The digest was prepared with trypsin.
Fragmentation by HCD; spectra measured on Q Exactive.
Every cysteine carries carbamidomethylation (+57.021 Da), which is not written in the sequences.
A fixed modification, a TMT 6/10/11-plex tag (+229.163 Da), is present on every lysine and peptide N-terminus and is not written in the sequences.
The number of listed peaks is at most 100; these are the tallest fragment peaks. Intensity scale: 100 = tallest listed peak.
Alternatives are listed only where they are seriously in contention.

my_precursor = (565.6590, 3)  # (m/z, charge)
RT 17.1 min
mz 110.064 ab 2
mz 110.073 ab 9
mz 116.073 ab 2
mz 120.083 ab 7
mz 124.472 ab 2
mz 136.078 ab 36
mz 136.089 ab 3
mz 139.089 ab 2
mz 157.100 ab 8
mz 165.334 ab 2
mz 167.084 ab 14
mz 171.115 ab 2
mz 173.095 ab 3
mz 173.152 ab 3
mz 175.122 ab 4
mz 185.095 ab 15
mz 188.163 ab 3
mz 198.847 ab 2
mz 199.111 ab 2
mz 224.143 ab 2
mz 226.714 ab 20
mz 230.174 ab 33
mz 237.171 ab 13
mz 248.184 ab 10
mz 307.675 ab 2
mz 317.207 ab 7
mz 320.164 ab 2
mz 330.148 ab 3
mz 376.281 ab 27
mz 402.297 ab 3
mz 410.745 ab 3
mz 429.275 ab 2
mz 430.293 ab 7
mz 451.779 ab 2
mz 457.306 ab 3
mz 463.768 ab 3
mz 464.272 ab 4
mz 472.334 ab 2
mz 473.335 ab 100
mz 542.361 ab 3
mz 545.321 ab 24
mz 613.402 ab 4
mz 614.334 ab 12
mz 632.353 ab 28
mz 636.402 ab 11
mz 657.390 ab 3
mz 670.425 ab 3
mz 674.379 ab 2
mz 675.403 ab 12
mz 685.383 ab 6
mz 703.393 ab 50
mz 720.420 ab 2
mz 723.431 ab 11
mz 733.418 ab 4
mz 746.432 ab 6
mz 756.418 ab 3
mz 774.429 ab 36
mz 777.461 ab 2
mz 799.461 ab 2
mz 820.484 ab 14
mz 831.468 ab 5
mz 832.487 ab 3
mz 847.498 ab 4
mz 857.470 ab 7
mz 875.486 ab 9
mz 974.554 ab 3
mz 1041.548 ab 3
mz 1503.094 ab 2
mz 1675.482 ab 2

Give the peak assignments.
Y immonium = 136.078, internal PS-CO = 157.100, internal PS-H2O = 167.084, internal TP-CO = 171.115, internal AT = 173.095, internal PS = 185.095, internal TP = 199.111, cleaved tag = 230.174, y2++ = 237.171, b1 = 317.207, y1 = 376.281, a2 = 402.297, y5++ = 410.745, b2 = 430.293, y2 = 473.335, b3 = 545.321, b4 = 632.353, y3 = 636.402, a5 = 675.403, b5-H2O = 685.383, b5 = 703.393, y4 = 723.431, a6 = 746.432, b6-H2O = 756.418, b6 = 774.429, y5 = 820.484, b7-H2O = 857.470, b7 = 875.486, y7-H2O = 974.554, b9-H2O = 1041.548

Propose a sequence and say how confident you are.
SIDSAATPSYPK
Reliability: 99%
Runners-up: nothing close

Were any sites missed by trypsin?
There are none.

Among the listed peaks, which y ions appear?
y1, y2, y3, y4 and y5.

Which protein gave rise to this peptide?
ACT domain-containing protein ACR12 (ACR12, Q9LZ23), residues 73 to 84; the same sequence is also encoded elsewhere (other genes: 2).